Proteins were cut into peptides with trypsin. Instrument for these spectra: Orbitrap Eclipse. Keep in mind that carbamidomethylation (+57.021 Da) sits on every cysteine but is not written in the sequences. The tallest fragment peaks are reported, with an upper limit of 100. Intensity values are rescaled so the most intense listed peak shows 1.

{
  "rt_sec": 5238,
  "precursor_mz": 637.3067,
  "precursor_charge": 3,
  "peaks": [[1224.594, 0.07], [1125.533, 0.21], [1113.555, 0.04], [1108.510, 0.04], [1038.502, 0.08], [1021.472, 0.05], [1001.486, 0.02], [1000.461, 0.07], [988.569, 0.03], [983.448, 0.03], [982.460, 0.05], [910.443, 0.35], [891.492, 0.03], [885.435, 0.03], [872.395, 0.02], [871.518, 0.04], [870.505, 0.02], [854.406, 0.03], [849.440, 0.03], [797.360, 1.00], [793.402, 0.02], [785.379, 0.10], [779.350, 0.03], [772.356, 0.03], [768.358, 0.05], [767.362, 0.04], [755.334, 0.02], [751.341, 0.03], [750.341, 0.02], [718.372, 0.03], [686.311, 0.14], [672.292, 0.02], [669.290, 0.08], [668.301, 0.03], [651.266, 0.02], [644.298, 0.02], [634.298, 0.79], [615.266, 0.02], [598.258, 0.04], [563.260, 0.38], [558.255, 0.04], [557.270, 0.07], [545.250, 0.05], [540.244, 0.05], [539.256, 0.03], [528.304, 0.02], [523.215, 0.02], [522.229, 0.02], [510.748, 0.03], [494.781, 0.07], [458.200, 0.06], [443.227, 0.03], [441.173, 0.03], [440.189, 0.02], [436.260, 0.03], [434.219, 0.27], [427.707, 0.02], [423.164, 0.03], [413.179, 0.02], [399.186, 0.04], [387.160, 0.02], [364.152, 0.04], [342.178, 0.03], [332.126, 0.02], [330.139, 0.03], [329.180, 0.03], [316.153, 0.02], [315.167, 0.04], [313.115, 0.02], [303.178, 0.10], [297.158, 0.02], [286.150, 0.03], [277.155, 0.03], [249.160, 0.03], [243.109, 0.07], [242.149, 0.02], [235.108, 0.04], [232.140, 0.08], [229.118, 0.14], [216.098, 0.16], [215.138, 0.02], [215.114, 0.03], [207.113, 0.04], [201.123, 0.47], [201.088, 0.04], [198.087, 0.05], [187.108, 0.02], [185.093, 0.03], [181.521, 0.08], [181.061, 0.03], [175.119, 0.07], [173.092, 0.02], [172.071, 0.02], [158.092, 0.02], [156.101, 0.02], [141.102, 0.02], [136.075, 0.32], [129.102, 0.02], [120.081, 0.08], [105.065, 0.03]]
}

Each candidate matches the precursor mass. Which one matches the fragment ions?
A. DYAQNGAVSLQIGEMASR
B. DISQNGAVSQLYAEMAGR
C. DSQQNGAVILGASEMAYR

B, namely DISQNGAVSQLYAEMAGR. Counting the matched b and y ions gives 1 for A, 20 for B and 2 for C.

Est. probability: 99%
Interpreted peaks:
* 797.36 = y7+
* 634.30 = y6+
* 201.12 = a2+
* 563.26 = y5+
* 910.44 = y8+
* 136.08 = Imm-Y
* 434.22 = y4+
* 1125.53 = y10+
* 216.10 = internal SQ
* 686.31 = b7+
* 229.12 = b2+
* 303.18 = y3+
* 785.38 = b8+
* 1038.50 = y9+
* 232.14 = y2+
* 669.29 = b7-NH3+
* 243.11 = internal QN
* 1224.59 = y11+
* 175.12 = y1+
* 1000.46 = b10+
* 540.24 = b5-H2O+
* 768.36 = b8-NH3+
* 198.09 = internal SQ-H2O
* 545.25 = y5-H2O+
* 1021.47 = y9-NH3+
* 982.46 = b10-H2O+
* 767.36 = b8-H2O+
* 1113.56 = b11+
* 364.15 = internal YAE
* 558.26 = b5+
* 235.11 = internal YA
* 1108.51 = y10-NH3+
* 315.17 = internal VSQ
* 201.09 = internal AE
* 207.11 = internal YA-CO
* 399.19 = y7++
* 342.18 = internal NGAV
* 329.18 = internal ISQ
* 983.45 = b10-NH3+
* 249.16 = internal LY-CO
* 510.75 = y9-H2O++
* 215.11 = y2-NH3+
* 854.41 = b9-H2O+
* 286.15 = y3-NH3+
* 779.35 = y7-H2O+
* 443.23 = internal ISQN
* 330.14 = internal SQN
* 668.30 = b7-H2O+
* 277.16 = internal LY
* 615.27 = b6+
* 297.16 = internal VSQ-H2O
* 387.16 = internal SQNG
* 173.09 = internal AE-CO
* 187.11 = internal VS
* 172.07 = internal NG
* 158.09 = y1-NH3+
* 316.15 = b3+
* 332.13 = internal AEM
* 242.15 = internal QL